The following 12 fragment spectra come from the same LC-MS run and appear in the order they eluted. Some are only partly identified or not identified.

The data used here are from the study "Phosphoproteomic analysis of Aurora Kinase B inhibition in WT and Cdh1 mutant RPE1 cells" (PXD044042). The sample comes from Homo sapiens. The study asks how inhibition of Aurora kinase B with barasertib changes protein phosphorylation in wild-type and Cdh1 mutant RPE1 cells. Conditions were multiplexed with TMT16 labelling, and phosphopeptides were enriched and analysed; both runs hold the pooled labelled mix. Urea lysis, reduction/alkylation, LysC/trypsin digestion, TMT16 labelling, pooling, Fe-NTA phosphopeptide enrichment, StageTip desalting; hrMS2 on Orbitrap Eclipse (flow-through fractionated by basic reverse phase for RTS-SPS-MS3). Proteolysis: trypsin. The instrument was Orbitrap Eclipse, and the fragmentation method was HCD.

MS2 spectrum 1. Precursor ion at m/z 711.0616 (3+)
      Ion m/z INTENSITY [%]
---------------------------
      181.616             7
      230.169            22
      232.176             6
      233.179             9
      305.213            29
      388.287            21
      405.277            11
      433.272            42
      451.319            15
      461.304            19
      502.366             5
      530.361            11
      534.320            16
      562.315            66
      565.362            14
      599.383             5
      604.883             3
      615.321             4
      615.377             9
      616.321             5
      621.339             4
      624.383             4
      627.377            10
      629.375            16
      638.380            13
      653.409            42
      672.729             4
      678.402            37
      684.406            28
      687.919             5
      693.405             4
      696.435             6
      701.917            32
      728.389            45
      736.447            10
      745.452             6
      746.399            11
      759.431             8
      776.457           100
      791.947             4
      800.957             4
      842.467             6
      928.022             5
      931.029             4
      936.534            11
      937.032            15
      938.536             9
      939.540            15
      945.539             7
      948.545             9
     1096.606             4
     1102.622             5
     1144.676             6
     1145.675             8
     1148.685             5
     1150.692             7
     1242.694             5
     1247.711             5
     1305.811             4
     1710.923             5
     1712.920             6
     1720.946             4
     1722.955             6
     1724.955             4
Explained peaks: y1+ +K(+304.21) 451.319 | y2+ +N 565.362 | y4+ +PN 776.457 | y5++ +K(+304.21) 604.883 | y6+ +P 1305.811 | y6++ 653.409 | b1+ +(+304.21)-Q 433.272 | b2+ +E 562.315 | y4-NH3+ 759.431 | y7-H3PO4++ 687.919 | y8-H3PO4++ 736.447 | b4-H3PO4+ 728.389 | b6-H3PO4++ 629.375 | b9-H3PO4++ 791.947 | a1+ 405.277 | a2+ 534.320 | precursor-H3PO4+++ 678.402 | int. PK(+304.21)-CO 502.366 | int. PK(+304.21) 530.361 | whole tag 305.213
Candidates:
#1 (+304.21)-QEPS(+79.97)PK(+304.21)PNNK(+304.21) | 99%

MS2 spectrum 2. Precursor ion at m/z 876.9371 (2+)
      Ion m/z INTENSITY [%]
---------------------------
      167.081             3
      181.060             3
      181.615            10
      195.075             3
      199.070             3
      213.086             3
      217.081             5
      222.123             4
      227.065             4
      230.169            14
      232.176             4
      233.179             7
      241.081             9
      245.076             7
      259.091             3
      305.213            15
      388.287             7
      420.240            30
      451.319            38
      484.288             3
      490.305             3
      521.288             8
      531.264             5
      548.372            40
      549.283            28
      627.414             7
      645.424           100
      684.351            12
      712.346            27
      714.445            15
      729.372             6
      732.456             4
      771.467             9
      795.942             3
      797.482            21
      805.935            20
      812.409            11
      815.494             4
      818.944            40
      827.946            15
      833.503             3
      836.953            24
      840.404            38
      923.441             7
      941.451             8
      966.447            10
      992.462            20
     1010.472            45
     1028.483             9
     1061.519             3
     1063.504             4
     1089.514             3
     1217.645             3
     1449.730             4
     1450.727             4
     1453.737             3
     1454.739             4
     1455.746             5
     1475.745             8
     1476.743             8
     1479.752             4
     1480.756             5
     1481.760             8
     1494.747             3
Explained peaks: y1+ +K(+304.21) 451.319 | y2+ +P 548.372 | y3+ +P 645.424 | b1+ +(+304.21)-D 420.240 | b2+ +E 549.283 | b3+ +Y 712.346 | b4+ +Q 840.404 | b5+ +T 941.451 | y3-H2O+ 627.414 | y4-H3PO4+ 714.445 | y5-H3PO4+ 815.494 | b5-H2O+ 923.441 | b6-H3PO4+ 1010.472 | a2+ 521.288 | a3+ 684.351 | a4+ 812.409 | precursor-H3PO4++ 827.946 | whole tag 305.213
Candidates:
#1 (+304.21)-DEYQTS(+79.97)PPK(+304.21) | 99%

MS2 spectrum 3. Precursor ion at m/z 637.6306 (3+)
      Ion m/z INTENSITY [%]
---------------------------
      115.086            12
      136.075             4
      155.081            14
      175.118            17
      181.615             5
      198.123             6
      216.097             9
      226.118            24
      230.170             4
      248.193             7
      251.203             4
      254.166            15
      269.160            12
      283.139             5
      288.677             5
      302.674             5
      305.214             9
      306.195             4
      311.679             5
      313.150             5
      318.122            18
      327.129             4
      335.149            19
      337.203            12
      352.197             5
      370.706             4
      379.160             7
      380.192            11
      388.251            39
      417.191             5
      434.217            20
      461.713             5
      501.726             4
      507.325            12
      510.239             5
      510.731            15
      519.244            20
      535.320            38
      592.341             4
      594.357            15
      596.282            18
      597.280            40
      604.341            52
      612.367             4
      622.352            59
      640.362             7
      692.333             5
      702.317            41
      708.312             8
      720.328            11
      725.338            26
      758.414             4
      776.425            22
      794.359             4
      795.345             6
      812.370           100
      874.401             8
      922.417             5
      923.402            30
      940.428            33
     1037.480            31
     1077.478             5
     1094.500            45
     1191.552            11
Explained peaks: y1+ +R 175.118 | y2+ +C(+57.02) 335.149 | y3+ +V 434.217 | y4+ +Y 597.280 | y5+ +Q 725.338 | y6+ +S 812.370 | y7+ +Q 940.428 | y8+ +P 1037.480 | y8++ 519.244 | y9+ +G 1094.500 | y10+ +P 1191.552 | y10++ 596.282 | b3+ +(+304.21)-T(+79.97)FS 720.328 | b5+ +PG 874.401 | y2-NH3+ 318.122 | y3-NH3+ 417.191 | y5-NH3+ 708.312 | y6-H2O+ 794.359 | y6-NH3+ 795.345 | y7-H2O+ 922.417 | y7-NH3+ 923.402 | y7-H2O++ 461.713 | y8-H2O++ 510.239 | y8-NH3++ 510.731 | y9-NH3+ 1077.478 | b2-H3PO4+ 535.320 | b3-H3PO4+ 622.352 | b3-H2O+ 702.317 | b5-H3PO4+ 776.425 | a3+ 692.333 | int. PG 155.081 | int. PQ-CO 198.123 | int. QS 216.097 | int. PQ 226.118 | int. GPQ 283.139 | int. PQS 313.150 | int. SQY 379.160 | int. PGPQ 380.192 | imm. Y 136.075 | whole tag 305.214
Candidates:
#1 (+304.21)-T(+79.97)FSPGPQSQYVC(+57.02)R | 99%

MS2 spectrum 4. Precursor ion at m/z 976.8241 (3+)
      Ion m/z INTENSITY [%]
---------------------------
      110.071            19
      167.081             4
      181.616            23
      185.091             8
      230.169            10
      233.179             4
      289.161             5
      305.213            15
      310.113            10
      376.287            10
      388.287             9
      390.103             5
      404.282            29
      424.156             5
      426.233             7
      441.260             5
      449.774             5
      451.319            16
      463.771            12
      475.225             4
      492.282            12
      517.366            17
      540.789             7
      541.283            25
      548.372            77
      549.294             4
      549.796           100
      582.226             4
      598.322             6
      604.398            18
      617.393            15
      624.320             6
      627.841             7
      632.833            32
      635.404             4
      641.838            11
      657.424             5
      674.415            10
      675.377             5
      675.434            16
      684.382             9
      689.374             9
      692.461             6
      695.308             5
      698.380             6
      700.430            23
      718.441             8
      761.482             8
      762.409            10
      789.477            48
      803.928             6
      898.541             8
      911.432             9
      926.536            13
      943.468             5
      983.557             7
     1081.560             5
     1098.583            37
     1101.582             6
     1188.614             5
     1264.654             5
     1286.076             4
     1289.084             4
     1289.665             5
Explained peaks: y1+ +K(+304.21) 451.319 | y2+ +P 548.372 | b1+ +(+304.21)-V 404.282 | b2+ +L 517.366 | b3+ +S 604.398 | b4+ +A 675.434 | b5+ +N 789.477 | b6+ +H 926.536 | b6++ 463.771 | b7+ +G 983.557 | b7++ 492.282 | b8+ +D 1098.583 | b8++ 549.796 | b9++ +P 598.322 | b10++ +S 641.838 | b11++ +I 698.380 | b12++ +Q 762.409 | y3-H3PO4+ 617.393 | y4-H3PO4+ 718.441 | b4-H2O+ 657.424 | b8-NH3+ 1081.560 | b8-H2O++ 540.789 | b8-NH3++ 541.283 | b10-H2O+ 1264.654 | b10-H2O++ 632.833 | b11-H2O++ 689.374 | b13-H2O++ 803.928 | a1+ 376.287 | a5+ 761.482 | a6+ 898.541 | int. PS-H2O 167.081 | int. PS 185.091 | int. HGD 310.113 | int. NHGD 424.156 | int. PSIQ 426.233 | imm. H 110.071 | whole tag 305.213
Candidates:
#1 (+304.21)-VLSANHGDPSIQTSGSEQTS(+79.97)PK(+304.21) | 55%
#2 (+304.21)-VLSANHGDPSIQTSGSEQT(+79.97)SPK(+304.21) | 20%
#3 (+304.21)-VLSANHGDPSIQT(+79.97)SGSEQTSPK(+304.21) | 10%

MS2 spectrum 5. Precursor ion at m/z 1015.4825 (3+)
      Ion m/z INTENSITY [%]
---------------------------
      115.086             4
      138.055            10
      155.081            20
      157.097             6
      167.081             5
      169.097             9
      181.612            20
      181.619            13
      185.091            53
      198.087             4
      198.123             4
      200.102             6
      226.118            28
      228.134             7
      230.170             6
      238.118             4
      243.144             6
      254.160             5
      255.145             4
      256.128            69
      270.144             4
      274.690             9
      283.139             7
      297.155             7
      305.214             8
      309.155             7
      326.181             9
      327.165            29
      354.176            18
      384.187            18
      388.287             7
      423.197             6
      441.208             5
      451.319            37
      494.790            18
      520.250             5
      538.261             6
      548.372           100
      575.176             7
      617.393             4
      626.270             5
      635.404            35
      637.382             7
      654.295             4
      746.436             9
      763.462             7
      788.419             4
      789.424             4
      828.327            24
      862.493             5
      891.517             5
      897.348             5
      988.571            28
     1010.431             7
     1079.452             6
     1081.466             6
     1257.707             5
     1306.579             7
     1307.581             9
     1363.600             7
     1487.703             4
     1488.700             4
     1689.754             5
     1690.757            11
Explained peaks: y1+ +K(+304.21) 451.319 | y2+ +P 548.372 | y2++ 274.690 | y3+ +S 635.404 | y4+ +Q 763.462 | y6+ +GA 891.517 | y7+ +P 988.571 | y7++ 494.790 | y10+ +PAT 1257.707 | b2+ +(+42.01)-AA 185.091 | b3+ +A 256.128 | b4+ +A 327.165 | b5+ +G 384.187 | b7+ +PG 538.261 | y3-H2O+ 617.393 | y4-NH3+ 746.436 | b2-H2O+ 167.081 | b3-H2O+ 238.118 | b4-H2O+ 309.155 | b7-H2O+ 520.250 | b16-H3PO4+ 1487.703 | b18-H3PO4+ 1689.754 | a2+ 157.097 | a3+ 228.134 | int. GP 155.081 | int. PA 169.097 | int. AQ 200.102 | int. AGP 226.118 | int. PR 254.160 | int. PAT 270.144 | int. AGPG 283.139 | int. AAGP 297.155 | int. PGAQ 354.176 | int. PGAQS 441.208 | int. PC(+57.02)DSD 575.176 | int. PRPC(+57.02)D 626.270 | whole tag 305.214 | b16-H3PO4+ iso1 1488.700
Candidates:
#1 (+42.01)-AAAAGPGAALS(+79.97)PRPC(+57.02)DSDPATPGAQSPK(+304.21) | 75%
#2 (+42.01)-AAAAGPGAALSPRPC(+57.02)DS(+79.97)DPATPGAQSPK(+304.21) | 15%

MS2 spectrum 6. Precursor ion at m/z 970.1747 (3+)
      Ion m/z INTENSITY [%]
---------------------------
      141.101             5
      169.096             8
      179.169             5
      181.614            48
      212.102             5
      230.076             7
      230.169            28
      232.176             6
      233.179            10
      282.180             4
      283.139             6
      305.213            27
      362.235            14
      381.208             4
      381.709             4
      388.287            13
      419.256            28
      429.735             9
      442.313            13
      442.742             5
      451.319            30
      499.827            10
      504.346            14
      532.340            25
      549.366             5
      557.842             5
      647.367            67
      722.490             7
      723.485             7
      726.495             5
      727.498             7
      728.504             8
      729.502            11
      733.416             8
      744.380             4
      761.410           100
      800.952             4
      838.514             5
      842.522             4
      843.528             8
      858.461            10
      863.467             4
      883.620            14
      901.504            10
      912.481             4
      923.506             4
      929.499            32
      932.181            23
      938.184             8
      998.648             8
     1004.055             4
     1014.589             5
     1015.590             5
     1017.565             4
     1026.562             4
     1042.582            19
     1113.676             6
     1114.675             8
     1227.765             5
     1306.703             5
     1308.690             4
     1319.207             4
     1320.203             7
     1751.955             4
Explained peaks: y1+ +K(+304.21) 451.319 | y2+ +K(+304.21) 883.620 | y2++ 442.313 | y3+ +D 998.648 | y3++ 499.827 | y4+ +D 1113.676 | b1+ +(+304.21)-G 362.235 | b2+ +G 419.256 | b3+ +I 532.340 | b4+ +D 647.367 | b5+ +N 761.410 | b6+ +P 858.461 | b7+ +A 929.499 | b8+ +I 1042.582 | b5-NH3+ 744.380 | b7-NH3+ 912.481 | a3+ 504.346 | a5+ 733.416 | a7+ 901.504 | a8+ 1014.589 | int. PA-CO 141.101 | int. PA 169.096 | int. NP 212.102 | int. DN 230.076 | int. PAI 282.180 | int. NPA 283.139 | whole tag 305.213 | a8+ iso1 1015.590 | y4+ iso1 1114.675
Candidates:
#1 (+304.21)-GGIDNPAITS(+79.97)DQELDDK(+304.21)K(+304.21) | 70%
#2 (+304.21)-GGIDNPAIT(+79.97)SDQELDDK(+304.21)K(+304.21) | 30%

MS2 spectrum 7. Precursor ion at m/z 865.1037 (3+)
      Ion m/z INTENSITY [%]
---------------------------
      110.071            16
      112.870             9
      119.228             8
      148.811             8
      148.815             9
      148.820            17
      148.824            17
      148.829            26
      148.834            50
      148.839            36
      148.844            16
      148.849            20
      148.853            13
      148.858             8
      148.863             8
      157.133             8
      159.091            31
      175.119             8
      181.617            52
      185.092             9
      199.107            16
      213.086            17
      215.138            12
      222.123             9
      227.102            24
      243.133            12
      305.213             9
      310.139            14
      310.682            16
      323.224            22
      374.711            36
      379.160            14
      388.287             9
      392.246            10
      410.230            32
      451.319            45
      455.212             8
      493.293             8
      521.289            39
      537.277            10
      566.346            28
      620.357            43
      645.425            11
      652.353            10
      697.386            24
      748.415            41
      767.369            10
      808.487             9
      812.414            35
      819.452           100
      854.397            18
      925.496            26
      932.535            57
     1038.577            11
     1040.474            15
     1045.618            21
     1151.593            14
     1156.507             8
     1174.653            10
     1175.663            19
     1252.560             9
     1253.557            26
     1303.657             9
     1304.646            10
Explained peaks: y1+ +K(+304.21) 451.319 | y2+ +D 566.346 | y3+ +M 697.386 | y4+ +D 812.414 | y5+ +L 925.496 | y7+ +PE 1151.593 | b1+ +(+304.21)-S 392.246 | b2+ +E 521.289 | b3+ +V 620.357 | b4+ +Q 748.415 | b5+ +A 819.452 | b6+ +I 932.535 | b7+ +I 1045.618 | b8+ +E 1174.653 | a2+ 493.293 | int. PELD 455.212 | whole tag 305.213
Candidates:
#1 (+304.21)-SEVQAIIEST(+79.97)PELDMDK(+304.21) | 70%
#2 (+304.21)-SEVQAIIES(+79.97)TPELDMDK(+304.21) | 30%

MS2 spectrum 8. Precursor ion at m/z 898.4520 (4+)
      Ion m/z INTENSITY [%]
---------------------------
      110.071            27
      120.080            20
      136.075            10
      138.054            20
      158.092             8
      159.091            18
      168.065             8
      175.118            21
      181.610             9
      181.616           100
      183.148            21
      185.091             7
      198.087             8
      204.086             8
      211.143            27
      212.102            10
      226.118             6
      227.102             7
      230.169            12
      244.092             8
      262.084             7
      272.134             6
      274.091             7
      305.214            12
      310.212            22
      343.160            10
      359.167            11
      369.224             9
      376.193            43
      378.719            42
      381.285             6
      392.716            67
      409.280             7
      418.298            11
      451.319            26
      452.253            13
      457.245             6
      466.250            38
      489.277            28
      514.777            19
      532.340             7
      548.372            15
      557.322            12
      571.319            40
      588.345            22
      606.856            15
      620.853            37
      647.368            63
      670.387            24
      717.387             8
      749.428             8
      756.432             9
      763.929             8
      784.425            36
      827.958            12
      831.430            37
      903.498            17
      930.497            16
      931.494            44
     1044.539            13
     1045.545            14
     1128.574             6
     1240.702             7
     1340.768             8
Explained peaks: y1+ +R 175.118 | y3+ +SN 376.193 | y4+ +I 489.277 | y5+ +V 588.345 | y6+ +E 717.387 | y7+ +N 831.430 | y8+ +V 930.497 | y9+ +N 1044.539 | b1+ +(+304.21)-L 418.298 | b2+ +N 532.340 | b3+ +D 647.368 | b4+ +H 784.425 | b4++ 392.716 | b5+ +F 931.494 | b5++ 466.250 | b6++ +P 514.777 | b7++ +L 571.319 | b8+ +V 1240.702 | b8++ 620.853 | b9++ +V 670.387 | y1-NH3+ 158.092 | y2-NH3+ 272.134 | y3-NH3+ 359.167 | b5-H2O++ 457.245 | a4+ 756.432 | a5+ 903.498 | int. PL-CO 183.148 | int. PL 211.143 | int. NE 244.092 | int. NM(+15.99) 262.084 | int. PLV 310.212 | int. VNE 343.160 | int. PLVV 409.280 | imm. H 110.071 | imm. F 120.080 | imm. W 159.091 | whole tag 305.214 | y9+ iso1 1045.545
Candidates:
#1 (+304.21)-LNDHFPLVVWQTGSGTQTNM(+15.99)NVNEVISNR | 99%

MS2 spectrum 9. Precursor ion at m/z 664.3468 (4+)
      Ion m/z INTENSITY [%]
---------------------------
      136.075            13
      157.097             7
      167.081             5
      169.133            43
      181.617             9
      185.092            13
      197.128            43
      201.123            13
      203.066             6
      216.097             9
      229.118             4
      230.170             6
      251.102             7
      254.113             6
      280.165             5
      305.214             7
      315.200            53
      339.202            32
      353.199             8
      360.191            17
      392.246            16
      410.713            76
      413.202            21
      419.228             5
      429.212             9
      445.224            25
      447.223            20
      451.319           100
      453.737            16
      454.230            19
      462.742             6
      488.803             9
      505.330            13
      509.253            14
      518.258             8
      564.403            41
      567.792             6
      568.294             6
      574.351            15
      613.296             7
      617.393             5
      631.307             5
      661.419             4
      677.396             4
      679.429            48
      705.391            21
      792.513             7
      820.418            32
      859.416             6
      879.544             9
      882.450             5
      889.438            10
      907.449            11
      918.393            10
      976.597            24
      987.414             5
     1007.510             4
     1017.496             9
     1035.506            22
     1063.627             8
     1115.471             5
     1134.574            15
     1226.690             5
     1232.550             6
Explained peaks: y1+ +K(+304.21) 451.319 | y2+ +L 564.403 | y3+ +D 679.429 | y4+ +I 792.513 | y5+ +S 879.544 | y6+ +P 976.597 | y6++ 488.803 | y7+ +S 1063.627 | y8+ +Y 1226.690 | b1+ +(+304.21)-S 392.246 | b2+ +L 505.330 | b5+ +S(+79.97)MD 918.393 | b8+ +SQV 1232.550 | y3-H2O+ 661.419 | b3-H3PO4+ 574.351 | b4-H3PO4+ 705.391 | b5-H3PO4+ 820.418 | b6-H3PO4+ 907.449 | b6-H2O+ 987.414 | b7-H3PO4+ 1035.506 | b7-H2O+ 1115.471 | b8-H3PO4+ 1134.574 | int. SP-CO 157.097 | int. SP-H2O 167.081 | int. VP-CO 169.133 | int. SP 185.092 | int. VP 197.128 | int. SI 201.123 | int. DS 203.066 | int. SQ 216.097 | int. ID 229.118 | int. YS 251.102 | int. PVY 360.191 | int. PSID 413.202 | int. PVYS 447.223 | int. PVYSPS 631.307 | imm. Y 136.075 | whole tag 305.214
Candidates:
#1 (+304.21)-SLS(+79.97)MDSQVPVYSPSIDLK(+304.21) | 99%

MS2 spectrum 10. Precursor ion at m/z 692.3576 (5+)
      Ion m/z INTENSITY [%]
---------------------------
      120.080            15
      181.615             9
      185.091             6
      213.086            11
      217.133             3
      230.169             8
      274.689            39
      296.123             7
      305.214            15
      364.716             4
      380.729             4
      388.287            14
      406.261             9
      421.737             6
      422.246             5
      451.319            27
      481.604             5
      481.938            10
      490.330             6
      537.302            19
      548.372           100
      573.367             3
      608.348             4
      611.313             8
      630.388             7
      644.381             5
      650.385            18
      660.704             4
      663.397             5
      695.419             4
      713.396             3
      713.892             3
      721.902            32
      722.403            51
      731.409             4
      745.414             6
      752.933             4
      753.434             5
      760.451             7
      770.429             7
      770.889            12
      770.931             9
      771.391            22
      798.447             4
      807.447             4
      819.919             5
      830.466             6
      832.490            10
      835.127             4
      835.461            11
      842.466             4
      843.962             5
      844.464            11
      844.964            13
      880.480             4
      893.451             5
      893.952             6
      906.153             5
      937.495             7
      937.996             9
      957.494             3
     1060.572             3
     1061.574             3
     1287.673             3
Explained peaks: y1+ +K(+304.21) 451.319 | y2+ +P 548.372 | y2++ 274.689 | y3+ +D 663.397 | y4+ +P 760.451 | y4++ 380.729 | b1+ +(+304.21)-T 406.261 | b2+ +M 537.302 | b3+ +I 650.385 | b10++ 770.889 | y5-H3PO4++ 422.246 | y8-H3PO4++ 695.419 | y9-H3PO4++ 752.933 | b5-H3PO4+ 832.490 | b10-H3PO4++ 721.902 | b11-H3PO4++ 770.429 | b12-H3PO4++ 843.962 | int. DP-CO 185.091 | int. DP 213.086 | int. GK(+304.21) 490.330 | int. PERLD 611.313 | imm. F 120.080 | whole tag 305.214 | b10-H3PO4++ iso1 722.403 | y9-H3PO4++ iso1 753.434 | b11-H3PO4++ iso1 770.931
Candidates:
#1 (+304.21)-TMIIS(+79.97)PERLDPFADGGK(+304.21)T(+79.97)PDPK(+304.21) | 99%

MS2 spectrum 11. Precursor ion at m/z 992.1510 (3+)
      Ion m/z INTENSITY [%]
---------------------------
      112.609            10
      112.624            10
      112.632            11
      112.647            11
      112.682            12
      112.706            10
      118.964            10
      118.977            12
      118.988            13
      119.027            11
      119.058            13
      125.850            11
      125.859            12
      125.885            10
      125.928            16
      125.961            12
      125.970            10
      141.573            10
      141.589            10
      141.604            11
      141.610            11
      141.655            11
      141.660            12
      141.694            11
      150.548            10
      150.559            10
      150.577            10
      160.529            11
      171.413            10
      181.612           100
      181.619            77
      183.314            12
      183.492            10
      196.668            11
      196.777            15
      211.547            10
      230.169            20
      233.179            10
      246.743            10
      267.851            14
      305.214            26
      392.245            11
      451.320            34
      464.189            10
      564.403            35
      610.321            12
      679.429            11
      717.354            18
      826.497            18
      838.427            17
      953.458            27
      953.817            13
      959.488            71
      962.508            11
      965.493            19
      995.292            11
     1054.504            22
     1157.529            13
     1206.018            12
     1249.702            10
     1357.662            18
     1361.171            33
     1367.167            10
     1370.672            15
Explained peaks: y1+ +K(+304.21) 451.320 | y2+ +L 564.403 | y3+ +D 679.429 | y4+ +F 826.497 | b1+ +(+304.21)-S 392.245 | b3+ +MS 610.321 | b5+ +ID 838.427 | b6+ +D 953.458 | b7+ +T 1054.504 | b18++ 1206.018 | y14-H3PO4++ 962.508 | b11-H3PO4++ 717.354 | precursor-H3PO4+++ 959.488 | whole tag 305.214
Candidates:
#1 (+304.21)-SMSIDDTPRGS(+79.97)WAC(+57.02)SIFDLK(+304.21) | 90%
#2 (+304.21)-SMSIDDTPRGSWAC(+57.02)S(+79.97)IFDLK(+304.21) | 5%

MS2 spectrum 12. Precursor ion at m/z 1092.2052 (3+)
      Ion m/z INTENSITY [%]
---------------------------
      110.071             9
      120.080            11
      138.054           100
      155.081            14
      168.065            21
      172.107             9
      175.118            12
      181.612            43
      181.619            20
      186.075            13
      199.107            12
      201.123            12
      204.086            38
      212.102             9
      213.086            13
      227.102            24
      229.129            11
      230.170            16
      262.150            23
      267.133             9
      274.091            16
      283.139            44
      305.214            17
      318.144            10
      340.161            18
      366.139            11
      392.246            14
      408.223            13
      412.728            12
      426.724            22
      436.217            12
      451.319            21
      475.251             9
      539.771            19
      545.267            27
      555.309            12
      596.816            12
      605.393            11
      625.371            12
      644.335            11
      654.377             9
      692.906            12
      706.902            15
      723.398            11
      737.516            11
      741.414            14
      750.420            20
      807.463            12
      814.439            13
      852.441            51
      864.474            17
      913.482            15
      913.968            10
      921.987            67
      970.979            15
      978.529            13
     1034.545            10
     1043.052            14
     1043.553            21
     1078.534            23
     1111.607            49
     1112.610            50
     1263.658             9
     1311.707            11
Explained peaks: y1+ +R 175.118 | y2+ +S 262.150 | y5+ +GPE 545.267 | y6+ +V 644.335 | y8+ +GL 814.439 | y11+ +PSL 1111.607 | b1+ +(+304.21)-S 392.246 | b2+ +Y 555.309 | b3+ +V 654.377 | b4-H3PO4+ 723.398 | b5-H3PO4+ 852.441 | b7-H3PO4+ 1078.534 | whole tag 305.214 | y11+ iso1 1112.610
Candidates:
#1 (+304.21)-SYVS(+79.97)EPELATLSGDMAQPSLGLVGPESR | 90%